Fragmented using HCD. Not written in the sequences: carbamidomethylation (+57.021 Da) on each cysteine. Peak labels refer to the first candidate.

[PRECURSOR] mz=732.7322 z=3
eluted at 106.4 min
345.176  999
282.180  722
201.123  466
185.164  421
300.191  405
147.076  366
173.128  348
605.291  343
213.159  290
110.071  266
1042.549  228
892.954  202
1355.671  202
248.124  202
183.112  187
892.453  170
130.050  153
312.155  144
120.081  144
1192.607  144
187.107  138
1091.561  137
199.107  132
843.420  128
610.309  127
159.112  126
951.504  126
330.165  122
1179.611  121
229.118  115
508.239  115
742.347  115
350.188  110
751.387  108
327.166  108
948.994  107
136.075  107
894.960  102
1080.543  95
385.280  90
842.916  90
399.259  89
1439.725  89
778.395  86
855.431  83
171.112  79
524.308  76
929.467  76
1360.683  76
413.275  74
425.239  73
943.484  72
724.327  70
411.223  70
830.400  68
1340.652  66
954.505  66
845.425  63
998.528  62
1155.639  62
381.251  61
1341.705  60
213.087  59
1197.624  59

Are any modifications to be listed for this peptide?
No modification to report.

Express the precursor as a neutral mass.
2195.175 Da, obtained as 3 × (m/z − 1.00728).

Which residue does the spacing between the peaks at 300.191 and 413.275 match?
The distance between the peaks is 113.084, which fits the residue mass of leucine or isoleucine (L/I), 113.084.

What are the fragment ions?
345.176 is y3; 282.180 is b3-H2O; 201.123 is b2; 185.164 is internal VI-CO; 300.191 is b3; 147.076 is y1; 173.128 is a2; 605.291 is y5; 213.159 is internal VI; 110.071 is Imm-H; 892.954 is y15²⁺ 13C; 1355.671 is y11; 248.124 is y2; 183.112 is b2-H2O; 892.453 is y15²⁺; 130.050 is y1-NH3; 312.155 is internal VET-H2O; 1192.607 is y10; 187.107 is internal SV; 1091.561 is y9; 199.107 is internal PT; 843.420 is y14²⁺ 13C; 159.112 is internal SV-CO; 330.165 is internal VET; 229.118 is internal VE; 508.239 is y4; 742.347 is y6; 327.166 is y3-H2O; 948.994 is y16²⁺; 136.075 is Imm-Y; 385.280 is a4; 842.916 is y14²⁺; 399.259 is internal SVIV; 778.395 is y13²⁺; 855.431 is y7; 171.112 is internal PT-CO; 413.275 is b4; 954.505 is y8; 998.528 is y17²⁺

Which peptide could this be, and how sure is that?
ISVIVETVYTHVLHPYPTQ (prob. 0.90)

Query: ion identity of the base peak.
Ion: y3. m/z: 345.176. Corresponds to the last 3 residues (PTQ), charge 1+.

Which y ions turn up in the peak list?
y1, y2, y3, y4, y5, y6, y7, y8, y9, y10, y11, y13, y14, y15, y16 and y17.

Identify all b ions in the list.
b2, b3 and b4.

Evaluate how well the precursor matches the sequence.
Against the calculated m/z of 732.7282, the error is +5.5 ppm.